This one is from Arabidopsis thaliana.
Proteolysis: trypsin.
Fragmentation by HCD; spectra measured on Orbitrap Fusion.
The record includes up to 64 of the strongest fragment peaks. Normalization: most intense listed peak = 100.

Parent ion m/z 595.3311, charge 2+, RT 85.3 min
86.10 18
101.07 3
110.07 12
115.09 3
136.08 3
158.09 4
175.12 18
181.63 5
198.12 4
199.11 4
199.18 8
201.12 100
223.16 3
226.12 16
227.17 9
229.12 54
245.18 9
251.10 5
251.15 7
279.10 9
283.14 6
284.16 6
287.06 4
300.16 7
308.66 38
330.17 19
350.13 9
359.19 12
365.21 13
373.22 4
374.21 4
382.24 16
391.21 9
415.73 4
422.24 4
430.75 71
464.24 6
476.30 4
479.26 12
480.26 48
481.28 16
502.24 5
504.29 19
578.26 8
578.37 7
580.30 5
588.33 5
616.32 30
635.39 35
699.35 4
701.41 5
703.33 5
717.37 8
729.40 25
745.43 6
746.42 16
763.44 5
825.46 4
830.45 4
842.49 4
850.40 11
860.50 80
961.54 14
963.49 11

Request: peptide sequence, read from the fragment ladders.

Neutral precursor mass: 1188.648 Da, from m/z 595.3311 at charge 2+.

y ions: C-terminus first, starting mass water plus a proton (19.018):
y2 245.18: +226.16 = a mass that would fit L/I + L/I
y3 382.24: +137.06 = H
y5 578.37: +196.13 = a gap, perhaps P + V
y6 635.39: +57.02 = G
y7 763.44: +128.05 = Q
y8 860.50: +97.06 = P
y9 961.54: +101.04 = T
Going from the last y ion to the whole peptide (MH+): 228.11 = a gap, perhaps D + L/I, or E + V

From the N-terminus, the b series, with one proton (1.007) as its origin:
b2 229.12: +228.11 = a gap, perhaps D + L/I, or E + V, or M + P
b3 330.17: +101.05 = T

Partial sequence: [228.11]TPQG[196.13]H[226.16].

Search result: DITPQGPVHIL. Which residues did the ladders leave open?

228.11: DI, 228.111 by calculation
196.13: PV, 196.121 by calculation
226.16: IL, 226.168 by calculation
Total: 1188.650 Da calculated, 1188.648 Da from the precursor.

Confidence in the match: confident, 99%
Ions assigned: 201.12 -> a(2), 860.50 -> y(8), 430.75 -> y(8)++, 229.12 -> b(2), 635.39 -> y(6), 616.32 -> int PQGPVH, 330.17 -> b(3), 86.10 -> imm. L/I, 746.42 -> y(7)-NH3, 382.24 -> y(3), 226.12 -> int PQ, 481.28 -> y(9)++, 961.54 -> y(9), 110.07 -> imm. H, 479.26 -> int PQGPV, 391.21 -> int GPVH, 227.17 -> y(2)-H2O, 245.18 -> y(2), 578.37 -> y(5), 251.15 -> int HI, 464.24 -> b(9)-H2O++, 283.14 -> int PQG, 763.44 -> y(7), 198.12 -> int PQ-CO, 422.24 -> y(8)-NH3++, 199.11 -> int TP, 101.07 -> imm. Q, 223.16 -> int HI-CO